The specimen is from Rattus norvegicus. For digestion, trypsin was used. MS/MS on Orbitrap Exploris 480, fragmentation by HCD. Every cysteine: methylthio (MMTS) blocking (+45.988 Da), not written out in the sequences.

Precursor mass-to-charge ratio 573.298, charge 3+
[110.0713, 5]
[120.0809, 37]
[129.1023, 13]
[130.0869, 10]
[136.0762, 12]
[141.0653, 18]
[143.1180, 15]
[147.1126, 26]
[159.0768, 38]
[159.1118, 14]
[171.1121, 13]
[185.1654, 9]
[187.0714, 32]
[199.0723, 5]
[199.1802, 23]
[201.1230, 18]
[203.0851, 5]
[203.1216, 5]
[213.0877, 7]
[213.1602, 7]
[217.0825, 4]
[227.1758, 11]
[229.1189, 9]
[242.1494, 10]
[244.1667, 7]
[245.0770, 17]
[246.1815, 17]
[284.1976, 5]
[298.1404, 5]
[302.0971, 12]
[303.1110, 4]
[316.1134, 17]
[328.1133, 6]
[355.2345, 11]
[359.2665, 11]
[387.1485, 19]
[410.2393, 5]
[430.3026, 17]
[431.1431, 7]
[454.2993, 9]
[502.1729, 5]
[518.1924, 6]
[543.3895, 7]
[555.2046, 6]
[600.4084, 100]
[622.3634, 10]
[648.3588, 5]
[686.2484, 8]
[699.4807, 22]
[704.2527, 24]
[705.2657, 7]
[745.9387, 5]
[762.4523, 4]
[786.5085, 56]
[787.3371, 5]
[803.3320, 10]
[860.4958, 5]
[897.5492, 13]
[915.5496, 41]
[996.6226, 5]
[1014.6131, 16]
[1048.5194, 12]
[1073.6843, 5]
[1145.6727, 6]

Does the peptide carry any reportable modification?
No, there is none to report.

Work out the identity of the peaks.
147.11  y1 +K
246.18  y2 +V
359.27  y3 +L
430.30  y4 +A
543.39  y5 +L
600.41  y6 +G
699.48  y7 +V
786.51  y8 +S
915.55  y9 +E
1014.61  y10 +V
1145.67  y11 +M
187.07  b2 +GE
302.10  b3 +D
431.14  b4 +E
502.17  b5 +A
704.25  b7 +AM
803.33  b8 +V
129.10  y1-H2O
130.09  y1-NH3
897.55  y9-H2O
996.62  y10-H2O
555.20  b6-H2O
686.25  b7-H2O
159.08  a2
143.12  internal-GL-CO
171.11  internal-GL
185.17  internal-LV-CO
199.07  internal-ES-H2O
201.12  internal-VE-CO
203.09  internal-AM
213.16  internal-LV
217.08  internal-ES
229.12  internal-VE
242.15  internal-GLA
245.08  internal-ED
284.20  internal-ALV
316.11  internal-DEA
355.23  internal-GLAL
387.15  internal-DEAA

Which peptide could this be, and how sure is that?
{"GEDEAAMVESVGLALVK": 0.99}

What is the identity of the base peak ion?
The peak at m/z 600.4084 is y6: the last 6 residues (GLALVK), charge 1+.